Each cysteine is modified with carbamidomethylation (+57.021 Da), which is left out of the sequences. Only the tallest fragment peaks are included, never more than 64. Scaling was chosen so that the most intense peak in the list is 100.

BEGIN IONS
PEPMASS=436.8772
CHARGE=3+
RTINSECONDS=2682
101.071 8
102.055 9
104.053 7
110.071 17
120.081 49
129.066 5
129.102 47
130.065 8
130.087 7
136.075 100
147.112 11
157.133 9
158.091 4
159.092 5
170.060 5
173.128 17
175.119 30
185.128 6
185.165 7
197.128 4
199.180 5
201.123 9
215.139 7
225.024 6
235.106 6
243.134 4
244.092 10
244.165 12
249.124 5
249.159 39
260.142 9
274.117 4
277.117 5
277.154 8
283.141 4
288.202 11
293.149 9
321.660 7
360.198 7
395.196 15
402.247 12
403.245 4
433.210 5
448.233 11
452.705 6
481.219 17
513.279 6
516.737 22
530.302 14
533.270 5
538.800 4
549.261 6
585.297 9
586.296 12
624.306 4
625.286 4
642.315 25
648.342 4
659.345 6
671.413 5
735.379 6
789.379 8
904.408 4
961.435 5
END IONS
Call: YLAGDFGHCLR
How sure: high
Modified residues: only the fixed ones; Formula: C58H85N17O16S; Precursor error: +1.3 ppm; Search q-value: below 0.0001; Protein: Casein kinase II subunit beta (100118343, A0A7M7QVA1); Protein positions: 246-256; Species: Nasonia vitripennis
Matched peaks: 101.07 -> internal AG-CO; 110.07 -> immonium H; 120.08 -> immonium F; 129.07 -> internal AG; 136.08 -> immonium Y; 157.13 -> internal LA-CO; 158.09 -> y1-NH3; 175.12 -> y1; 185.13 -> internal LA; 244.09 -> internal AGD; 249.16 -> a2; 277.15 -> b2; 288.20 -> y2; 293.15 -> y4++; 321.66 -> y5++; 395.20 -> y6++; 448.23 -> y3; 452.71 -> y7++; 481.22 -> y8++; 516.74 -> y9++; 585.30 -> y4; 625.29 -> y5-NH3; 642.32 -> y5; 789.38 -> y6; 904.41 -> y7; 961.44 -> y8

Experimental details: This sample is of Nasonia vitripennis origin. Digestion: trypsin. The measurements were made on Q Exactive HF.